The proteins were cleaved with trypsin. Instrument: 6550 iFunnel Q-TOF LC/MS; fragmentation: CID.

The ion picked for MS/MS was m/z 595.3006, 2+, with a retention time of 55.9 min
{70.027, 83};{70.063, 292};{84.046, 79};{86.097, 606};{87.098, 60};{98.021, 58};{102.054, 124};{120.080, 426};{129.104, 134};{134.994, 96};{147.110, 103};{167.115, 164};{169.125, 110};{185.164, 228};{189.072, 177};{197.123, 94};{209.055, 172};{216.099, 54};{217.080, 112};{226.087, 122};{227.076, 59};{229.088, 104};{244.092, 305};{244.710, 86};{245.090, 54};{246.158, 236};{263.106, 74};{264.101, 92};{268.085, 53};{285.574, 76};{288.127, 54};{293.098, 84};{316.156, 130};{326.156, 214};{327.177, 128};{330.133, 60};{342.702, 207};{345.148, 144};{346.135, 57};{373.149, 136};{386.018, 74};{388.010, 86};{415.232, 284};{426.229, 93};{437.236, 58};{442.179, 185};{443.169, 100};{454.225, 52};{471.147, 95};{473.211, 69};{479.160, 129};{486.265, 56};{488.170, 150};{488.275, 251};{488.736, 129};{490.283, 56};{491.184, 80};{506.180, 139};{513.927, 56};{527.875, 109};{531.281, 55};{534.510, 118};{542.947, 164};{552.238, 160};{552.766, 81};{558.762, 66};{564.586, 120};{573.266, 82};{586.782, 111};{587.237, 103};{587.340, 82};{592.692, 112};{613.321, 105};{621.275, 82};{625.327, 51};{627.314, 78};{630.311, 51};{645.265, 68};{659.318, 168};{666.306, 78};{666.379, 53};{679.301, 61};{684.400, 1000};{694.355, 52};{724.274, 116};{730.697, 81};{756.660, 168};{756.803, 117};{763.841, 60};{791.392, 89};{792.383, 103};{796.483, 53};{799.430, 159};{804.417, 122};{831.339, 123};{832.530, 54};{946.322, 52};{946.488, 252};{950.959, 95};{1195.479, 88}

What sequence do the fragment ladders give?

The precursor ion at m/z 595.3006 carries charge 2+, so its neutral mass is 1188.587 Da.

y series read C-terminus first; origin at water plus a proton (19.018):
y2 246.158: +227.140 = maybe A + R, or L/I + N, or Q + V; order not shown
y4 488.275: +242.117 = maybe E + L/I, or N + Q; order not shown
y5 587.340: +99.065 = V
y6 684.400: +97.060 = P
y7 799.430: +115.030 = D
y8 946.488: +147.058 = F
Last y -> MH+ (whole peptide): 243.11 = maybe D + K, or G + W; order not shown

The b ladder begins at 1.007 (a proton) and is read from the N-terminus:
b2 244.092: +243.085 = maybe D + Q, or E + N, or G + W; order not shown
b4 506.180: +262.088 = maybe D + F, or M + M; order not shown
b ion 831.339: +325.159 = a gap, left open
From the final b ion to the full peptide (MH+, water subtracted): 340.24 = a gap, left open

The complement of y 488.275 lies 129.01 from b 831.339: E
The complement of y 246.158 lies 113.10 from b 831.339: L/I

That gives [243.085 Da]FDPVEL[227.140 Da]; these steps do not settle the rest. I and L are not distinguished.

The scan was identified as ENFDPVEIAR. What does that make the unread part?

243.085 Da is EN, whose residues add up to 243.086.
227.140 Da is AR, whose residues add up to 227.138.
Whole peptide: calculated 1188.578 Da, measured 1188.587.

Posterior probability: 99%
Labelled peaks:
70.06: Imm-P
86.10: Imm-L/I
102.05: a1
120.08: Imm-F
216.10: a2
244.09: b2
246.16: y2
342.70: y6 2+
373.15: b3-H2O
488.17: b4-H2O
488.28: y4
506.18: b4
586.78: precursor-NH3 2+
587.34: y5
666.38: y6-H2O
684.40: y6
799.43: y7
831.34: b7
946.49: y8